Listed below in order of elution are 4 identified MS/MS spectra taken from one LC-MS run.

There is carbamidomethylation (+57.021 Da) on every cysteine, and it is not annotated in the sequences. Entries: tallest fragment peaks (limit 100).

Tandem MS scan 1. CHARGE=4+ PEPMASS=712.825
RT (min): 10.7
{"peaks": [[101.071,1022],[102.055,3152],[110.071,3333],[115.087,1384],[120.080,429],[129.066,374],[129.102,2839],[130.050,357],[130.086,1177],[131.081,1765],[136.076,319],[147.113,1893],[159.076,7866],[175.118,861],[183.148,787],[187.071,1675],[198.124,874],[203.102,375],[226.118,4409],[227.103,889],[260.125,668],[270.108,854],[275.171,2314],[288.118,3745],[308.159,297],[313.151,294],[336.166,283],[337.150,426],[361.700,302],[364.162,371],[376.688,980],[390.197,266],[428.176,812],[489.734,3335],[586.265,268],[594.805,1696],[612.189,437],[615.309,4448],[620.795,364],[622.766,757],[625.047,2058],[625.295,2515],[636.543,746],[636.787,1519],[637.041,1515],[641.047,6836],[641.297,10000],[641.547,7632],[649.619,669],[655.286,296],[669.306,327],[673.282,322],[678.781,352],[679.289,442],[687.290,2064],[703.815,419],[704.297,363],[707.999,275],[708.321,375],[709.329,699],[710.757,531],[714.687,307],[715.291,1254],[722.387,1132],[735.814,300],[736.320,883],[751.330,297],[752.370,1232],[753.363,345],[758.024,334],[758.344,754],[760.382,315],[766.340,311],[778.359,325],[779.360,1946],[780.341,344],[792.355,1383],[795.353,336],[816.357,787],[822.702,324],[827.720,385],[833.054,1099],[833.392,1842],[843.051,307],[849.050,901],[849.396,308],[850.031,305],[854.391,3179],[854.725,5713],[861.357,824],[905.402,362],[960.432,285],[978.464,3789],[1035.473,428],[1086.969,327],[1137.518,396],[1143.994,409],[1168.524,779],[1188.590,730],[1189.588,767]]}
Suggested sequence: TGEPQSDQQM[Oxidation]RQEEPLPEHPQDGAK - 0.99
Taxon: Homo sapiens
Annotation: imm. Q 101.071 | imm. E 102.055 | imm. H 110.071 | y1-H2O 129.102 | y1-NH3 130.086 | a2 131.081 | y1 147.113 | b2 159.076 | a3 260.125 | b3-H2O 270.108 | y3 275.171 | b3 288.118 | y6^2+ 308.159 | internal PQS 313.151 | internal PEH 364.162 | y7^2+ 376.688 | y4 390.197 | internal PQSD 428.176 | y9^2+ 489.734 | y11^2+ 594.805 | y6 615.309 | y22^4+ 641.047 | y22^4+ isotope 641.297 | y22^4+ 2nd isotope 641.547 | y17^3+ 669.306 | a7 687.290 | internal PEHPQD 704.297 | prec-H2O^4+ 708.321 | b7 715.291 | y7 752.370 | y20^3+ 779.360 | y22^3+ 854.391 | y22^3+ isotope 854.725 | y9 978.464 | y20^2+ 1168.524 | y11 1188.590 | y11 isotope 1189.588

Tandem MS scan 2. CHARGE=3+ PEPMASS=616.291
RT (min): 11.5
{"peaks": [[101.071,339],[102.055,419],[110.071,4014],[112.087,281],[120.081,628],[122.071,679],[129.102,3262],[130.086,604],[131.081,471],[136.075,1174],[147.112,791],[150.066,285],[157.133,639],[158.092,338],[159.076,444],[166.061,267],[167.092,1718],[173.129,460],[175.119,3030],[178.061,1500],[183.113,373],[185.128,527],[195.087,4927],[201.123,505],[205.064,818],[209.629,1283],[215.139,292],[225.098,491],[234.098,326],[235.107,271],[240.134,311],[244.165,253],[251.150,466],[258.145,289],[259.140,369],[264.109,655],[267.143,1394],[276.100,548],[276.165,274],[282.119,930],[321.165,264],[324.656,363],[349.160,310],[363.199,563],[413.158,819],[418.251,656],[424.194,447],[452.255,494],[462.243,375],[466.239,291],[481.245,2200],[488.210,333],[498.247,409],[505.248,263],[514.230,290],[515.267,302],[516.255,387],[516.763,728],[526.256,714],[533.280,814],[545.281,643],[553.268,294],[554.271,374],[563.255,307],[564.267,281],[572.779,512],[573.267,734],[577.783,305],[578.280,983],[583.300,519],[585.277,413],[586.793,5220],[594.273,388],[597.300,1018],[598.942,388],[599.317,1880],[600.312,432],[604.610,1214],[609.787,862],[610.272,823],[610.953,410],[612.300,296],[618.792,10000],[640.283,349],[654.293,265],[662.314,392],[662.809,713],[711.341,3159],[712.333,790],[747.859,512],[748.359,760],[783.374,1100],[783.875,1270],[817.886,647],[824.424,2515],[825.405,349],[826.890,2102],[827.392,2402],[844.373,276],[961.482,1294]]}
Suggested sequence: GHSAAVHSFAFSN[Deamidated]DSRR - 0.99
Taxon: Homo sapiens
Annotation: imm. H 110.071 | imm. R-NH3 112.087 | imm. F 120.081 | y1-NH3 158.092 | a2 167.092 | y1 175.119 | b2 195.087 | y3^2+ 209.629 | b3-H2O 264.109 | y4^2+ 267.143 | b3 282.119 | y5^2+ 324.656 | y3 418.251 | b5 424.194 | b6-H2O 505.248 | y4-H2O 515.267 | y4-NH3 516.255 | y4 533.280 | y10^2+ 594.273 | y11-NH3^2+ 654.293 | y11^2+ 662.809 | y12^2+ 712.333 | y13^2+ 747.859 | y13^2+ isotope 748.359 | y14^2+ 783.374 | y14^2+ isotope 783.875 | y15-H2O^2+ 817.886 | y15^2+ 826.890 | y15^2+ isotope 827.392

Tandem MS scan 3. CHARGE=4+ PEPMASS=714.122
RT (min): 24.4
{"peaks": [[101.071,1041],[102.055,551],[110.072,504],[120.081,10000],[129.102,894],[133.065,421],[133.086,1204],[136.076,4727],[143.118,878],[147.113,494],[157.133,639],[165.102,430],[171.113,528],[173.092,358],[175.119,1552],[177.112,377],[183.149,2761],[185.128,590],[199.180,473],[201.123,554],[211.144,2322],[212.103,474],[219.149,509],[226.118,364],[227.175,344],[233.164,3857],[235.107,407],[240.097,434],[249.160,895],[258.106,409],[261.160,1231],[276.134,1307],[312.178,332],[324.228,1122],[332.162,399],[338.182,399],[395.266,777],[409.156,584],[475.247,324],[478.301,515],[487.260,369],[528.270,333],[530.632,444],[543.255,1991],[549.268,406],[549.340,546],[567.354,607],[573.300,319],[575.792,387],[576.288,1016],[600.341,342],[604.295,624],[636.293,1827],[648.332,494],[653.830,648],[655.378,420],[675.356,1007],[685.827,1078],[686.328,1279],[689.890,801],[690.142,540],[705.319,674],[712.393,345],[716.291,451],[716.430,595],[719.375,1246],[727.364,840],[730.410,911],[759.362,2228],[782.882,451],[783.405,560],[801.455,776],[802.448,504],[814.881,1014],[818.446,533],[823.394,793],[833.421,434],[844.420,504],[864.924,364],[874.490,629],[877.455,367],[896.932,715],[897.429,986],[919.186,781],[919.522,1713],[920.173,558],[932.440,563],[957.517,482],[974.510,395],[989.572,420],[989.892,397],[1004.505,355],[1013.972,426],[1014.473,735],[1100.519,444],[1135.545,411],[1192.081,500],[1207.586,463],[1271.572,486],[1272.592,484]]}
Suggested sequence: LFPLLATAYAFQFVGAYM[Oxidation]KETYHR - 0.90
Taxon: Homo sapiens
Annotation: imm. Q 101.071 | imm. E 102.055 | imm. H 110.072 | imm. F 120.081 | imm. Y 136.076 | internal LA-CO 157.133 | internal AT 173.092 | y1 175.119 | internal PL-CO 183.149 | internal LA 185.128 | internal LL-CO 199.180 | internal PL 211.144 | internal LL 227.175 | a2 233.164 | internal AY 235.107 | b2 261.160 | internal FQ 276.134 | y2 312.178 | internal PLL 324.228 | internal PLLA 395.266 | y3 475.247 | y13^3+ 549.268 | internal PLLATA 567.354 | y4 576.288 | y10-CH4SO^2+ 604.295 | y10^2+ 636.293 | y11-CH4SO^2+ 653.830 | y11^2+ 685.827 | y11^2+ isotope 686.328 | y5 705.319 | y12-CH4SO^2+ 727.364 | y12^2+ 759.362 | y13-NH3^2+ 814.881 | y13^2+ 823.394 | y6 833.421 | y14-CH4SO^2+ 864.924 | y14^2+ 896.932 | y14^2+ isotope 897.429 | y15^2+ 932.440 | y16^2+ 1013.972 | y16^2+ isotope 1014.473 | y19^2+ 1135.545 | y20^2+ 1192.081 | y10-CH4SO 1207.586 | y10 1271.572

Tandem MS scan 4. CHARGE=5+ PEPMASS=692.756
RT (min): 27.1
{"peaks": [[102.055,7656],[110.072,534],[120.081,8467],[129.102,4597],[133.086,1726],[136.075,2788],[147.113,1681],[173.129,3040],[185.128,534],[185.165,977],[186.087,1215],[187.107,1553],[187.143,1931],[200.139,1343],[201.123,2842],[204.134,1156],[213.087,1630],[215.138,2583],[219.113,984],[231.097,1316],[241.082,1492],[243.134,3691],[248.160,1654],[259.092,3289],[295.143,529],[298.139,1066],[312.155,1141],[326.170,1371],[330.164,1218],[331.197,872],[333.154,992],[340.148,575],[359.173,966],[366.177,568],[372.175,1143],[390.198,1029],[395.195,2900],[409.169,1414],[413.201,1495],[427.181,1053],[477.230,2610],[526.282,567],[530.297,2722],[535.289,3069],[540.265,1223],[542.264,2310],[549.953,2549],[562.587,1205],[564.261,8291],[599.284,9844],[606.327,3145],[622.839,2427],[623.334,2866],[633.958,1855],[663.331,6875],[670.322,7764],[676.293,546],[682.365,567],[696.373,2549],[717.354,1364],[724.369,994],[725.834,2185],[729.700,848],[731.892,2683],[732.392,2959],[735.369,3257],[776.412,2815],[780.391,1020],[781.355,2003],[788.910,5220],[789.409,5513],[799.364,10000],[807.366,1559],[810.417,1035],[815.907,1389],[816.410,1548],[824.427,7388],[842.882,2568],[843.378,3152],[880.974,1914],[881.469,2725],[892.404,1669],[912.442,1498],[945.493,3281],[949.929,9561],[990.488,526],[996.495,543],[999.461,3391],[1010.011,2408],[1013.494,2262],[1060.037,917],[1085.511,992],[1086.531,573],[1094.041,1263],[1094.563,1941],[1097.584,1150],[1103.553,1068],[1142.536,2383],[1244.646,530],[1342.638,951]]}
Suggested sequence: AKLDNNKELAFFANALEEVSIETIEAGFM[Oxidation]TK - 0.99
Taxon: Homo sapiens
Annotation: imm. E 102.055 | imm. F 120.081 | y1-H2O 129.102 | y1 147.113 | internal SI-CO 173.129 | internal LA 185.128 | internal AN 186.087 | internal VS 187.107 | internal TI-CO 187.143 | b2 200.139 | internal SI 201.123 | internal ET-H2O 213.087 | internal TI 215.138 | internal AF 219.113 | internal ET 231.097 | internal EE-H2O 241.082 | internal EL 243.134 | y2 248.160 | internal EE 259.092 | internal FF 295.143 | internal SIE-H2O 312.155 | internal SIE 330.164 | y3-CH4SO 331.197 | internal FAN 333.154 | internal LEE 372.175 | y3 395.195 | b14^3+ 526.282 | y5-CH4SO 535.289 | y4 542.264 | b15^3+ 549.953 | y5 599.284 | y6-CH4SO 606.327 | b11^2+ 622.839 | y6 670.322 | b12^2+ 696.373 | b13^2+ 731.892 | b13^2+ isotope 732.392 | y7-CH4SO 735.369 | b14-NH3^2+ 780.391 | y7-H2O 781.355 | b14^2+ 788.910 | b14^2+ isotope 789.409 | y7 799.364 | b15-NH3^2+ 815.907 | b22^3+ 816.410 | b15^2+ 824.427 | b16^2+ 880.974 | b16^2+ isotope 881.469 | y8 912.442 | b17^2+ 945.493 | y18-H2O^2+ 990.488 | b18^2+ 1010.011 | y9 1013.494 | b20-H2O^2+ 1094.041 | b20-NH3^2+ 1094.563 | b10 1097.584 | y10 1142.536 | b11 1244.646 | y12 1342.638

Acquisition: Species of origin: Homo sapiens. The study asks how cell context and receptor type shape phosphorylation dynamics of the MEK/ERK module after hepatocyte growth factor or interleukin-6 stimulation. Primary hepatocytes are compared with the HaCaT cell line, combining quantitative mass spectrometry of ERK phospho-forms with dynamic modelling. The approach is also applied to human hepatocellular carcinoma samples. Cleavage enzyme: trypsin. How were the ions fragmented? By HCD.